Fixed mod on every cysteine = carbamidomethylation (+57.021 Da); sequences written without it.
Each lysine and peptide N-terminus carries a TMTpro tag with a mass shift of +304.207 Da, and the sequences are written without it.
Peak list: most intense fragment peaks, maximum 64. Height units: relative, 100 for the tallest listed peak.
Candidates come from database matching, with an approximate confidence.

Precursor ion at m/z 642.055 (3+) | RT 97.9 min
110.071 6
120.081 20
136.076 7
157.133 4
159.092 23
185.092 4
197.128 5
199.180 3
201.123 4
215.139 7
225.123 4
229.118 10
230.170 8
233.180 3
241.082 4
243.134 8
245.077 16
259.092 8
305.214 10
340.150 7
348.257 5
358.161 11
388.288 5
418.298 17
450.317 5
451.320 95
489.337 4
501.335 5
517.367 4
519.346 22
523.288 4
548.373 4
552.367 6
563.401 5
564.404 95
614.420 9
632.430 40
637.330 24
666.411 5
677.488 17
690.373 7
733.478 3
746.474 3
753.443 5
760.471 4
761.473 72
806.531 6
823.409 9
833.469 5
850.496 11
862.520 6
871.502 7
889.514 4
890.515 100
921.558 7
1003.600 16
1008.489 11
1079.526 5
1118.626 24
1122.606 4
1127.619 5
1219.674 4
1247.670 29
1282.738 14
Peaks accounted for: y1 = 451.320, y2 = 564.404, y3 = 677.488, y4 = 806.531, y5 = 921.558, b1 = 418.298, b2 = 519.346, b3 = 632.430, b4 = 761.473, b5 = 890.515, b6 = 1003.600, b7 = 1118.626, b8 = 1247.670, b2-H2O = 501.335, b3-H2O = 614.420, a4 = 733.478, a5 = 862.520, a8 = 1219.674, int(TL-H2O) = 197.128, int(LD-CO) = 201.123, int(TL) = 215.139, int(LE-H2O) = 225.123, int(LD) = 229.118, int(EE-H2O) = 241.082, int(LE) = 243.134, int(DE) = 245.077, int(EE) = 259.092, int(ELD-H2O) = 340.150, int(ELD) = 358.161, tag ion = 305.214
Interpretation: LTLEELDEIIK, very high
Mods: only the fixed ones
Formula: C75[13C]14H152N14[15N]4O27
Monoisotopic mass: 1923.1425 Da
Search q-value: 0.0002

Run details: The sample material stems from Rattus norvegicus. Digestion of the proteins employed trypsin. Mass spectrometer used: Q Exactive HF.